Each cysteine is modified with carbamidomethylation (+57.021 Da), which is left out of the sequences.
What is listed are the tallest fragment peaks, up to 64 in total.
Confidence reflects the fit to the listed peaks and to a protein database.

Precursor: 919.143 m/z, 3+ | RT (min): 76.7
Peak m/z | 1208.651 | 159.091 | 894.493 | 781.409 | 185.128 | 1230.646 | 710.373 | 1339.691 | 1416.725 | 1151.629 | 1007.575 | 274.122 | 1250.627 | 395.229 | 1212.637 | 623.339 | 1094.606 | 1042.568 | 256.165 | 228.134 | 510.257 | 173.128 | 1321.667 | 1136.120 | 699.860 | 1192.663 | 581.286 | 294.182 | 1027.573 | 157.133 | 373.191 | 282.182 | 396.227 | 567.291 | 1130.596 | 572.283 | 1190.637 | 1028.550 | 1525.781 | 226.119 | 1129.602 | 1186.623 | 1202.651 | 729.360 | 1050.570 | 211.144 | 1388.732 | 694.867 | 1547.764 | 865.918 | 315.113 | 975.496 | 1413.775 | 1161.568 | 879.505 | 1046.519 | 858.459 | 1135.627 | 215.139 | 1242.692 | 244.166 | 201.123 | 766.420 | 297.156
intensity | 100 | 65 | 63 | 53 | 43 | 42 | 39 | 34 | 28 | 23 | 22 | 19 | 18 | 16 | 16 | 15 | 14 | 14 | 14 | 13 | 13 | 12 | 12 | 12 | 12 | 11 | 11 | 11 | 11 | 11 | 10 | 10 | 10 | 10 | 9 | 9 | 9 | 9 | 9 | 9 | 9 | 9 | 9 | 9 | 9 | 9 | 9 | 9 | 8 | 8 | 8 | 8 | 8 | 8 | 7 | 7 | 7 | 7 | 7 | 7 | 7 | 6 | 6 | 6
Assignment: IAAPQERLYSTWMGGSILASLDTFK 0.99
Mods: none
Formula: C125H195N31O37S
Calculated monoisotopic mass: 2754.4051 Da
Backbone bonds with an ion: 20 of 24
From protein: Actin-related protein 1 (Arp1, P45889)
Residues: 330-354
Organism: Drosophila melanogaster
Observed mass: 2754.407 Da
Residues the ladder does not order: P4-R7, F24-K25
Peak annotations: 1208.65: y12; 159.09: imm. W; 894.49: y8; 781.41: y7; 185.13: b2; 1230.65: b11; 710.37: y6; 1339.69: y13; 1416.73: b12; 1151.63: y11; 1007.58: y9; 1250.63: y22 2+; 395.23: y3; 1212.64: b11-H2O; 623.34: y5; 1094.61: y10; 1042.57: b9; 256.17: b3; 510.26: y4; 173.13: internal-SI-CO; 1321.67: y24 2+; 699.86: b12-H2O 2+; 294.18: y2; 157.13: a2; 1130.60: b10 isotope; 1190.64: y12-H2O; 1525.78: y14; 226.12: internal-PQ; 1129.60: b10; 1202.65: a11; 1388.73: a12; 1547.76: b13; 865.92: b16-H2O 2+; 879.51: b8; 201.12: internal-SI; 766.42: b7; 297.16: internal-APQ

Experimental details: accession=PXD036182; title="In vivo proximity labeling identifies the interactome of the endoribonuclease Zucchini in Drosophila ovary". The sample was prepared from Drosophila melanogaster. Recorded for this sample: material: ovary; genotype: transgenic Zucchini-TurboID; treatment: bait: Zucchini-TurboID; extract: streptavidin-enriched biotinylated peptides. Proteins were cut into peptides with trypsin. Spectra were recorded on Orbitrap Eclipse using HCD fragmentation.